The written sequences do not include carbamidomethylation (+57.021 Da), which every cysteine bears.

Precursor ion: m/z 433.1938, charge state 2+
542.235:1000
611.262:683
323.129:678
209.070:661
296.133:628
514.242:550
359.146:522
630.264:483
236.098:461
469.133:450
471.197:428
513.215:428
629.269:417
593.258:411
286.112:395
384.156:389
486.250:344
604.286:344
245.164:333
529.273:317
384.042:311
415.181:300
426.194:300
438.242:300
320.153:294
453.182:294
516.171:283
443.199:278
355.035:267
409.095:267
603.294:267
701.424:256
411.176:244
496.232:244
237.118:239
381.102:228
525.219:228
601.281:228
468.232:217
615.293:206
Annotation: 603.294 = y6 | 471.197 = b4 | 542.235 = b5 +A | 629.269 = b6 +S | 514.242 = y5-H2O | 453.182 = b4-H2O | 611.262 = b6-H2O | 296.133 = internal-HAS
First choice: DFAHASFA [0.98]
Modified residues: none; Chemical formula: C40H52N10O12; Intensity explained: 28%; Backbone bonds with an ion: 4 of 7; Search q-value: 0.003; Source protein: Isocitrate dehydrogenase [NADP] (CCNA_02607, A0A0H3C9I5); Position in protein: 189-196; Measured neutral mass: 864.373 Da; Order not fixed by the main ion series: D1-F2, A3-H4, F7-A8

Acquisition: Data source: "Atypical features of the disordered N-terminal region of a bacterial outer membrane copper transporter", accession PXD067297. Sampled organism(s): Caulobacter vibrioides NA1000. Caulobacter vibrioides strains with mutated or truncated PcoB (outer membrane copper transporter) and PcoA were compared by proteomics of periplasmic/outer membrane fractions. The study asks how the PcoB N-terminal domain affects PcoA and PcoB abundance and stability. The sample: strain: NA1000; medium: PYE. Protease used: trypsin. The measurements were made on timsTOF Pro.